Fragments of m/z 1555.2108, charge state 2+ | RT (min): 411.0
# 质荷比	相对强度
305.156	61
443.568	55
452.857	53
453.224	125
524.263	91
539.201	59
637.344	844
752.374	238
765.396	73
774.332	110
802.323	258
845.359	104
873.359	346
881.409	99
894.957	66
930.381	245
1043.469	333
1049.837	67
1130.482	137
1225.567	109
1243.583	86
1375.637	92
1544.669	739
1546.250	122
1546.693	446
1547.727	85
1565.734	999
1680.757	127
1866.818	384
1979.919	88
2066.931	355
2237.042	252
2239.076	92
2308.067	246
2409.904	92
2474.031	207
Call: VNFC[+57.0215]GSHAGISIGEDGPSQMALEDLAMFR
Confidence in the match: 90%
Next best: none
PTMs: carbamidomethylation on C4
Elemental formula: C132H205N37O44S3
Calculated mass: 3108.4103 Da
Bonds covered: 13 of 28
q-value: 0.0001
Precursor neutral mass: 3108.407 Da
Annotation: 305.156 [y2-NH3] | 453.224 [y3] | 524.263 [y4] | 637.344 [y5] | 752.374 [y6] | 774.332 [a7] | 802.323 [b7] | 873.359 [b8] | 881.409 [y7] | 930.381 [b9] | 1043.469 [b10] | 1130.482 [b11] | 1225.567 [b12-H2O] | 1243.583 [b12] | 1544.669 [b15] | 1546.693 [prec-NH3(2+)] | 1547.727 [y14-H2O] | 1565.734 [y14] | 1680.757 [y15] | 1866.818 [y17] | 1979.919 [y18] | 2066.931 [y19] | 2237.042 [y21] | 2308.067 [y22]

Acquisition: Species sampled: Trichoplax sp. H2. Sample conditions: material: whole animals. Protein digestion was performed with trypsin. Run on Q Exactive, fragmented with HCD.